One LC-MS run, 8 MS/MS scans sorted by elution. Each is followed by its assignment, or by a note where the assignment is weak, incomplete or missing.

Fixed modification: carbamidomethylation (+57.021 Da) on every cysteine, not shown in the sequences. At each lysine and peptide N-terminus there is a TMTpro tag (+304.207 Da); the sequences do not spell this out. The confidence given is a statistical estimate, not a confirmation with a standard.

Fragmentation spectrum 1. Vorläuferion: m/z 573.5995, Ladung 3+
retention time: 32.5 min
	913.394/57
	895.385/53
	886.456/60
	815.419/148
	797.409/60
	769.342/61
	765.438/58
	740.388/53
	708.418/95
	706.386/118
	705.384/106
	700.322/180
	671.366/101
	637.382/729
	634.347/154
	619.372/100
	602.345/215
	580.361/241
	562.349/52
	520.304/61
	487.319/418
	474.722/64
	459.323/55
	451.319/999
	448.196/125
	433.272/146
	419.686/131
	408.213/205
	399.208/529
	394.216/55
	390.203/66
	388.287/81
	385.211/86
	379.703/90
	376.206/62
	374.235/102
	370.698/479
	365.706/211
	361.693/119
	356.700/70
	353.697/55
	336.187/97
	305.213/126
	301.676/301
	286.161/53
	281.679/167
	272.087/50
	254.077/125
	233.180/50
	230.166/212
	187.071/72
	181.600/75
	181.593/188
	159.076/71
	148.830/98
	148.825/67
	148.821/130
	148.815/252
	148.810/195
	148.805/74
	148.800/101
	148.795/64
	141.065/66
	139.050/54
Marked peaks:
y2-H2O^2 281.679
intact tag 305.213
y1 451.319
b2-H3PO4 487.319
y2-H2O 562.349
y2 580.361
b3-H3PO4 602.345
y3-H2O 619.372
y3 637.382
b3 700.322
y4 708.418
y5 765.438
b4-H3PO4 769.342
b6-H3PO4 913.394
Call: S(+79.97)LDS(+79.97)SGAGEK
P(correct): 75%
Not ruled out: S(+79.97)LDSS(+79.97)GAGEK - 20%
The peaks do not settle the modification site.

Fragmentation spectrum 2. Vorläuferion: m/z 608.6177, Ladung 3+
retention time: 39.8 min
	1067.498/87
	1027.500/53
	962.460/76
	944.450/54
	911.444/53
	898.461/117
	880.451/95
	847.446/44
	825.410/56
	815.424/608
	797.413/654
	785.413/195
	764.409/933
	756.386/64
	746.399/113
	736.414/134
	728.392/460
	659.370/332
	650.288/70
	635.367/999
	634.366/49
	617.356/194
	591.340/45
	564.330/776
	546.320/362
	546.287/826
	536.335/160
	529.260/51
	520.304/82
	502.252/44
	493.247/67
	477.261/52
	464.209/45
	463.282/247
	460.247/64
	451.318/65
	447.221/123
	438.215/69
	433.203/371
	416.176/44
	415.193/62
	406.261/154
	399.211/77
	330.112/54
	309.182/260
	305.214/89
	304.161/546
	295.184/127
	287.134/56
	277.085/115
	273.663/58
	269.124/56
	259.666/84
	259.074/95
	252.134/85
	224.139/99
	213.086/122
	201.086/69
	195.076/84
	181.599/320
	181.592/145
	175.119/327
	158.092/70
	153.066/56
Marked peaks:
y1-NH3 158.092
y1 175.119
int. AE 201.086
int. EM(+15.99)-H2O 259.074
int. EM(+15.99) 277.085
y2-NH3 287.134
y2 304.161
intact tag 305.214
b1 406.261
y3-H2O 415.193
y3-NH3 416.176
y3 433.203
b2 463.282
y4-NH3 529.260
a3 536.335
y4 546.287
b3-H2O 546.320
b3 564.330
b4-H2O 617.356
b4 635.367
y5 659.370
y6-H3PO4 728.392
a5 736.414
b5-H2O 746.399
b5 764.409
y7-H3PO4 815.424
b6-CH4SO 847.446
b6 911.444
y8-H3PO4 962.460
b8-H3PO4 1067.498
Call: TGTAEM(+15.99)SS(+79.97)ILEER
P(correct): 90%
Not ruled out: TGTAEM(+15.99)S(+79.97)SILEER - 10%
The peaks do not settle the modification site.

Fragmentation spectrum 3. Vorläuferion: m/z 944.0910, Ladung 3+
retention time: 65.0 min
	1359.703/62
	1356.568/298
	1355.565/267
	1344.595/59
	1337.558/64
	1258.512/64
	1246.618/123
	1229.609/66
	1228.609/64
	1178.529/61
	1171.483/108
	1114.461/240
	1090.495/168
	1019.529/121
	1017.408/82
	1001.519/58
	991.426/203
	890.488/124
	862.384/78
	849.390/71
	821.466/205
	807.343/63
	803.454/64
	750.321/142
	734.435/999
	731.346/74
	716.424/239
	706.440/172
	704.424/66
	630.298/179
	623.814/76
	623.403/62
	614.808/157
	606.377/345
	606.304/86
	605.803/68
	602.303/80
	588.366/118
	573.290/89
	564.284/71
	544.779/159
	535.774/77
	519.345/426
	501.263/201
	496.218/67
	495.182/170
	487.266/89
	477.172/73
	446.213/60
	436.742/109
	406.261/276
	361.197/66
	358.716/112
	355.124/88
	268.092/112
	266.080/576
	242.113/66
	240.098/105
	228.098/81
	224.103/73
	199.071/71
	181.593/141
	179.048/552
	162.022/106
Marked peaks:
y1 179.048
int. PSG-H2O 224.103
int. PSG 242.113
y2 266.080
b1 406.261
b2 519.345
b3-H2O 588.366
b3 606.377
a4 706.440
b4-H2O 716.424
b4 734.435
b5-H2O 803.454
b5 821.466
b6-H3PO4 890.488
y9 1017.408
b7-H3PO4 1019.529
y10 1114.461
y11 1171.483
y12 1258.512
y13-H2O 1337.558
b10-H2O 1344.595
y13 1355.565
y13 13C 1356.568
Call: TLSQSS(+79.97)ESGTLPSGPPGHTMEVSC
P(correct): 80%
Not ruled out: TLSQSSES(+79.97)GTLPSGPPGHTMEVSC - 15%
The peaks do not settle the modification site.

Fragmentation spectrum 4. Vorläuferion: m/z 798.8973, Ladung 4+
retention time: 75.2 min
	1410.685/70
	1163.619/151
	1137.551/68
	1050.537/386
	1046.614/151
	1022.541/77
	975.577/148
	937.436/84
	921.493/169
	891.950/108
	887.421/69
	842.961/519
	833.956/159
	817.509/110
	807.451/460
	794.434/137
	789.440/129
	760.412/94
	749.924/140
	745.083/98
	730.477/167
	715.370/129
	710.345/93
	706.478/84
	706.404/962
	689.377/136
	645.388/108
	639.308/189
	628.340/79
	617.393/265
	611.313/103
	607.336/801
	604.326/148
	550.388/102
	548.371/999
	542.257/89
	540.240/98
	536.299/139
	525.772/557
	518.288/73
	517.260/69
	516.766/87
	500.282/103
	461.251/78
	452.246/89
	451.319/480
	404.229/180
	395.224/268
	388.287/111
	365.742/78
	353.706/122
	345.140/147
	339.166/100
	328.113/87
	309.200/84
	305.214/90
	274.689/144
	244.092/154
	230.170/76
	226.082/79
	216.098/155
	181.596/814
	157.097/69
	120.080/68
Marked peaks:
int. TN 216.098
int. NE-H2O 226.082
int. NE 244.092
y2^2 274.689
intact tag 305.214
y3-H3PO4^2 309.200
int. SPPG 339.166
int. TNE 345.140
y4-H3PO4^2 365.742
y1 451.319
b3-H2O 518.288
b3 536.299
int. PPGSSN 540.240
int. PGSSNV 542.257
y2 548.371
b4 607.336
y3-H3PO4 617.393
b5 706.404
y3 715.370
y4-H3PO4 730.477
b6-H2O 789.440
y14-H3PO4^2 794.434
b6 807.451
y5-H3PO4 817.509
y15-H3PO4^2 842.961
y15^2 891.950
b7 921.493
y7-H3PO4 975.577
a8 1022.541
y8-H3PO4 1046.614
b8 1050.537
b9 1163.619
b11 1410.685
Call: GSSAVTNELCSPPGSSNVAGTSLS(+79.97)PK
P(correct): 99%

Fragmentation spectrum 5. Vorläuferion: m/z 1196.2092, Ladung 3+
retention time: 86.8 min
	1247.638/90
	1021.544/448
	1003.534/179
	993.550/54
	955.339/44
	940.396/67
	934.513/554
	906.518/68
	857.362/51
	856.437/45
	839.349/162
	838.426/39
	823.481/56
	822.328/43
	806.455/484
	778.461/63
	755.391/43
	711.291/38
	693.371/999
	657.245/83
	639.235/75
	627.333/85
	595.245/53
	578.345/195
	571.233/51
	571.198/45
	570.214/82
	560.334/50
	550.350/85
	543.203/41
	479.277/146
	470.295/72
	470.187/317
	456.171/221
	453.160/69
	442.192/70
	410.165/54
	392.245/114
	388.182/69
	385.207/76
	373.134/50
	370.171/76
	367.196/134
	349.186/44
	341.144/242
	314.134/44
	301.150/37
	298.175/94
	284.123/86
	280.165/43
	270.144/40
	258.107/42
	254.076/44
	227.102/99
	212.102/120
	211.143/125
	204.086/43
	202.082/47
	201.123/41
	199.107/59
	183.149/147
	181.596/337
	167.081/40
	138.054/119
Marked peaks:
int. PL-CO 183.149
int. TP 199.107
int. LS 201.123
int. NS 202.082
int. PL 211.143
int. PN 212.102
int. PE 227.102
int. EQ 258.107
int. PLS-H2O 280.165
int. PEG 284.123
int. PLS 298.175
y3-H3PO4 301.150
int. SPE 314.134
int. PNE 341.144
int. NEE 373.134
int. PLSS 385.207
y4-H3PO4 388.182
b1 392.245
int. QSPE 442.192
int. PEGGD 456.171
int. PNEE 470.187
b2 479.277
a3 550.350
b3-H2O 560.334
int. PEGGDN 570.214
b3 578.345
int. PLSSIE 627.333
b4 693.371
a5 778.461
b5 806.455
y8-H3PO4 857.362
a6 906.518
b6 934.513
y8 955.339
a7 993.550
b7-H2O 1003.534
b7 1021.544
b9 1247.638
Call: SSVDIQSPEGGDNSVPLSSIEQTPNEESS(+79.97)NV
P(correct): 40%
Not ruled out: SSVDIQSPEGGDNSVPLSSIEQTPNEES(+79.97)SNV - 40%; SSVDIQSPEGGDNSVPLSSIEQT(+79.97)PNEESSNV - 5%
The peaks do not settle the modification site.

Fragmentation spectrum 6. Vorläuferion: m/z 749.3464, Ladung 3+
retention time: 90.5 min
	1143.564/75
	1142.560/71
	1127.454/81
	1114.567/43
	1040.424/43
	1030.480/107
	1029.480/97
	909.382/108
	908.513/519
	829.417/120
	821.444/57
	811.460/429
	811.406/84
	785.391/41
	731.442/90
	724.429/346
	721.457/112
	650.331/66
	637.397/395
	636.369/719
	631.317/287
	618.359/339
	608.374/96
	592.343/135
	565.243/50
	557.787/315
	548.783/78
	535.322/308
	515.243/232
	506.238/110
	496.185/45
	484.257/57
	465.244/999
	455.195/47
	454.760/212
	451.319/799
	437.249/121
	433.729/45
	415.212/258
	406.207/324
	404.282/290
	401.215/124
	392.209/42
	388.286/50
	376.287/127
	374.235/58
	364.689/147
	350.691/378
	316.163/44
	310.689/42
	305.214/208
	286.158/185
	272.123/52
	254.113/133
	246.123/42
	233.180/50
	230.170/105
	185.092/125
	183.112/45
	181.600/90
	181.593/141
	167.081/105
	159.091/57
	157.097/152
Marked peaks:
int. PS-CO 157.097
imm(W) 159.091
int. PS-H2O 167.081
int. PS 185.092
int. PSS-H2O 254.113
int. PSS 272.123
intact tag 305.214
y2-NH3^2 310.689
a1 437.249
y1 451.319
y5^2 454.760
b1 465.244
b3-H3PO4 631.317
y2 637.397
y3 724.429
y4 811.460
b5-H3PO4 829.417
y5 908.513
b5-H2O 909.382
b6-H2O 1040.424
b7-H3PO4 1127.454
Call: CPS(+79.97)PTMS(+79.97)LPSSWK
P(correct): 85%
Not ruled out: CPS(+79.97)PT(+79.97)MSLPSSWK - 15%
The peaks do not settle the modification site.

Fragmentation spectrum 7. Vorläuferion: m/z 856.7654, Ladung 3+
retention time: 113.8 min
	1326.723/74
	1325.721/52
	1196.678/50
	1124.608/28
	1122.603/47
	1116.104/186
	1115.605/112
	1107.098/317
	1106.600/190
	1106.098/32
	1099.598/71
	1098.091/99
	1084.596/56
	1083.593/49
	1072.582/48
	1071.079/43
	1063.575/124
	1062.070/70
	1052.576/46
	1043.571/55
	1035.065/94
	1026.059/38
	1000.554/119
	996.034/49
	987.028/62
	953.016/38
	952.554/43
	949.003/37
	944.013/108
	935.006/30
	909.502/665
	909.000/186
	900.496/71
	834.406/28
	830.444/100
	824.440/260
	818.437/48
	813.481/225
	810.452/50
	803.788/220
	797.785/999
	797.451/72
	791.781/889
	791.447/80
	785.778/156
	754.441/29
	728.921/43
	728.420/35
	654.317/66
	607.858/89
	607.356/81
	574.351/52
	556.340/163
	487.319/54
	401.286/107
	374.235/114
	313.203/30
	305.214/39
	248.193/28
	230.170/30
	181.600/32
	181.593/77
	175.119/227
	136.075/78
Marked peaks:
imm(Y) 136.075
y1 175.119
intact tag 305.214
y3 401.286
b2-H3PO4 487.319
y10^2 607.356
y10^2 13C 607.858
b3-H3PO4 654.317
y12^2 728.420
y12^2 13C 728.921
y7 813.481
y15-NH3^2 900.496
y15^2 909.000
y8-NH3 952.554
y9-NH3 1083.593
y9-NH3 13C 1084.596
y10-NH3 1196.678
y11-NH3 1325.721
y11-NH3 13C 1326.723
Call: S(+79.97)LS(+79.97)PTYIELMRPVSELIR
P(correct): 75%
Not ruled out: S(+79.97)LSPTY(+79.97)IELMRPVSELIR - 10%
The peaks do not settle the modification site.

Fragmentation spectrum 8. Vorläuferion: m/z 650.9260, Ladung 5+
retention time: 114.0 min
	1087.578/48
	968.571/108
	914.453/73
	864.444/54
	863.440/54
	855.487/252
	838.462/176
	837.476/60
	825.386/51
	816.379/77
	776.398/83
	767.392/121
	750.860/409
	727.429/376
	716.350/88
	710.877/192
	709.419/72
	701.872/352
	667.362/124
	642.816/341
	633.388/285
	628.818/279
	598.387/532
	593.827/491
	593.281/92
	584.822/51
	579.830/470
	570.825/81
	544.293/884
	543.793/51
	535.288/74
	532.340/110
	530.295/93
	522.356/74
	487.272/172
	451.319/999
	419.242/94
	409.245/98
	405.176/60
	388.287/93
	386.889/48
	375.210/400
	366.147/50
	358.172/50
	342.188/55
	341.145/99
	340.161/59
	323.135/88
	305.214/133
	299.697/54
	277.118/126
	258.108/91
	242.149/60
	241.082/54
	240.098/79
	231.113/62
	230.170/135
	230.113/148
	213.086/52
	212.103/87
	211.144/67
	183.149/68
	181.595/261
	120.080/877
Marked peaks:
imm(F) 120.080
int. QT-H2O 212.103
int. QT 230.113
int. EQ-H2O 240.098
int. QI 242.149
int. EQ 258.108
int. FE 277.118
y2^2 299.697
intact tag 305.214
int. QTQ-H2O 340.161
int. QTQ 358.172
int. FSM 366.147
int. FEQ 405.176
b5^2 409.245
y4-H2O^2 419.242
y1 451.319
b7-H3PO4^2 487.272
b8-H3PO4^2 544.293
b8^2 593.281
b9-H3PO4^2 593.827
y2 598.387
b9^2 642.816
b10-H3PO4^2 667.362
y3-H2O 709.419
b11-H3PO4^2 710.877
b10^2 716.350
y3 727.429
b11-H2O^2 750.860
b12-H3PO4^2 776.398
b12-H2O^2 816.379
b12^2 825.386
y4-H2O 837.476
y4-NH3 838.462
y4 855.487
b14-H3PO4^2 914.453
y5 968.571
b8-H3PO4 1087.578
Call: RIEGGSS(+79.97)NVFSMFEQTQIQEFK
P(correct): 55%
Not ruled out: RIEGGS(+79.97)SNVFSMFEQTQIQEFK - 45%
The peaks do not settle the modification site.

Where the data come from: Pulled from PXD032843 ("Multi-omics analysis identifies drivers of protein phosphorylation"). Origin (species): Mus musculus. Conditions of this sample: strain: Collaborative Cross strains (mixed in multiplex); material: heart; treatment: fasted 6 hours; extract: Fe-NTA phosphopeptide enrichment; multiplexed samples: male and female mice of 58 Collaborative Cross strains plus pooled reference. The peptides come from proteins digested with trypsin. Fragment ions were generated by HCD.